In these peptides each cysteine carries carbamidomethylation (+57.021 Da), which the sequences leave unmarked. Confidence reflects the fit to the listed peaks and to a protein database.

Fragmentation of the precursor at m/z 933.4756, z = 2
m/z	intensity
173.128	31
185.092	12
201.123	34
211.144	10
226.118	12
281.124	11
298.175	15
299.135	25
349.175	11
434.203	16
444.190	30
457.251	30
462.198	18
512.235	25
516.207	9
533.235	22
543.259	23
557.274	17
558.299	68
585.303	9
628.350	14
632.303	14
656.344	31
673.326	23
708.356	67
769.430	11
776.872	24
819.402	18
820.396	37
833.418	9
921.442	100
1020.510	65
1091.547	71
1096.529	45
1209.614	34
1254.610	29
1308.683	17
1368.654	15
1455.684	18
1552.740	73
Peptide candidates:
1. SLLPSNYAVTFDTPQGR [0.99]
Modifications: none | Formula: C83H128N22O27 | Theoretical neutral mass: 1864.9319 Da | Precursor mass error: +2.5 ppm | Intensity explained: 65% | Cleavages seen: 12 of 16 | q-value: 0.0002 | Protein match: Uncharacterized protein (PBR_0183, D8DZX6) | Organism: Segatella baroniae | Stretches of unproven order: S1-L2, P14-R17
Annotated peaks:
457.251: y4
558.299: y5
673.326: y6
820.396: y7
921.442: y8
1020.510: y9
1091.547: y10
1254.610: y11
1368.654: y12
1455.684: y13
1552.740: y14
776.872: y14^2+
833.418: y15^2+
201.123: b2
173.128: a2
185.092: int. PS
226.118: int. PQ
281.124: int. PSN-H2O
299.135: int. PSN
462.198: int. PSNY
533.235: int. PSNYA
632.303: int. PSNYAV
Further peaks fit a co-eluting peptide: LPSMQVLYPQPVYSDK, charge 2, m/z 932.98; its peaks: b2 211.144, b3 298.175, y4 512.235, b5 557.274, b6 656.344, y6 708.356, b7 769.430, y9 1096.529, y10 1209.614, y11 1308.683

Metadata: Organism of origin: Segatella baroniae B14. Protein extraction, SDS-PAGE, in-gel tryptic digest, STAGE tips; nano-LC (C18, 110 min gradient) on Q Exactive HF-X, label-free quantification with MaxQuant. Recorded for this sample: strain: B14; material: cells; medium: M2-B. The peptides result from digestion with trypsin. Frag. method: HCD.